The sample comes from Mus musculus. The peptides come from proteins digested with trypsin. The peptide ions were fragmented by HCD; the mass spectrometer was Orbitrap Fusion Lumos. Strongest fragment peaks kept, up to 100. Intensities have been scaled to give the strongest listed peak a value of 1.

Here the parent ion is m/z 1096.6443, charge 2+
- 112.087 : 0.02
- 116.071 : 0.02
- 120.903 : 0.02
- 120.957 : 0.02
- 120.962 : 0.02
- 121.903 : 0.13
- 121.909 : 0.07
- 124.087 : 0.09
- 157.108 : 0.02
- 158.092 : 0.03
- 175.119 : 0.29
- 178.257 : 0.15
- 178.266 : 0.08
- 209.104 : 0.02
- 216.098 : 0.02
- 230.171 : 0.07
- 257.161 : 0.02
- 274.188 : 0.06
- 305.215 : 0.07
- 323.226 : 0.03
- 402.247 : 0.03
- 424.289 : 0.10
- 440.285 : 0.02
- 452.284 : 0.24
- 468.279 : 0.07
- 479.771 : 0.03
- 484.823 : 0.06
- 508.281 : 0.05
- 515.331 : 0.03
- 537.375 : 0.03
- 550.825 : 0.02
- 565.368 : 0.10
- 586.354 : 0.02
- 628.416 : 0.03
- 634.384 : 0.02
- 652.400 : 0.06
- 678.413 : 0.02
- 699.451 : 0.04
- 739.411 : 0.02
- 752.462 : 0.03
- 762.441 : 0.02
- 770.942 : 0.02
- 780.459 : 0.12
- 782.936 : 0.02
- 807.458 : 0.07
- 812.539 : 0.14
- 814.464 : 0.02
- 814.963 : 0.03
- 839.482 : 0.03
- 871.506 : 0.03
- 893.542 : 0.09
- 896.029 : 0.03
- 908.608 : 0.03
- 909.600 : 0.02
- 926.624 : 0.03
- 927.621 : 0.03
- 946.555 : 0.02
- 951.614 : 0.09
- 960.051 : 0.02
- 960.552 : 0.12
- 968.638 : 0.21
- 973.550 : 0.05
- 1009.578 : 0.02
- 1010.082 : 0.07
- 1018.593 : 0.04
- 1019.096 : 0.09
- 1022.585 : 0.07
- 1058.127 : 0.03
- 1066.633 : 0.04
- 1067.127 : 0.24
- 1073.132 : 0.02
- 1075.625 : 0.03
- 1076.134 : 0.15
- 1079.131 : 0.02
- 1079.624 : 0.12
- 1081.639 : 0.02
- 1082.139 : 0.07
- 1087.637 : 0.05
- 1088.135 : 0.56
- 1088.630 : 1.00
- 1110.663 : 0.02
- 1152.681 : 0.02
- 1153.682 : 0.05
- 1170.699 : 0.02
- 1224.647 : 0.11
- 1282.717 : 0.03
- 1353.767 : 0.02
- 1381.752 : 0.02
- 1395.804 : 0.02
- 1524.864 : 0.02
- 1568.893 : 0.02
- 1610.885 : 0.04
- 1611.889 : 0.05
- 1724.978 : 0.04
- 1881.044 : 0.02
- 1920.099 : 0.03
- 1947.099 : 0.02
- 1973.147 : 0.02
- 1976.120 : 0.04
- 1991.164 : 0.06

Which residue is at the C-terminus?
Arginine (R)

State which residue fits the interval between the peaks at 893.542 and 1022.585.
The spacing of 129.043 matches glutamate (E), whose residue mass is 129.043.

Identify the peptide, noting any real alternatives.
1) (+304.21)-FLSQIESDRLALLQVR: 0.99

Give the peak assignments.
{"parent-NH3²⁺ M+1": 1088.630, "parent-NH3²⁺": 1088.135, "y1": 175.119, "b1": 452.284, "y8": 968.638, "y7": 812.539, "b4": 780.459, "b8": 1224.647, "b2": 565.368, "a1": 424.289, "y8-NH3": 951.614, "b5": 893.542, "tag ion": 305.215, "b6": 1022.585, "y8²⁺": 484.823, "b3": 652.400, "y2": 274.188, "y14-NH3 M+1": 1611.889, "parent-H2O²⁺": 1087.637, "y6": 699.451, "y14-NH3": 1610.885, "y9-NH3": 1066.633, "b12²⁺": 839.482, "y3": 402.247, "y5": 628.416, "y1-NH3": 158.092, "a4": 752.462, "y11-NH3": 1282.717, "y4": 515.331, "a2": 537.375, "b13²⁺": 896.029, "y10-H2O": 1152.681, "y10": 1170.699, "y12-NH3": 1395.804, "b11²⁺": 782.936, "y2-NH3": 257.161, "y13²⁺": 770.942, "b15²⁺": 1009.578, "b14²⁺": 960.051, "b3-H2O": 634.384, "b4-H2O": 762.441, "internal SQ": 216.098, "y1-H2O": 157.108, "immonium R-NH3": 112.087, "y14²⁺": 814.464}

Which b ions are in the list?
b1, b2, b3, b4, b5, b6, b8, b11, b12, b13, b14 and b15.

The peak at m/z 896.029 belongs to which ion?
m/z 896.029 = b13²⁺; the first 13 residues (FLSQIESDRLALL), charge 2+.

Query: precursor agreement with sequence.
Computed m/z 1096.6397, giving +4.2 ppm error.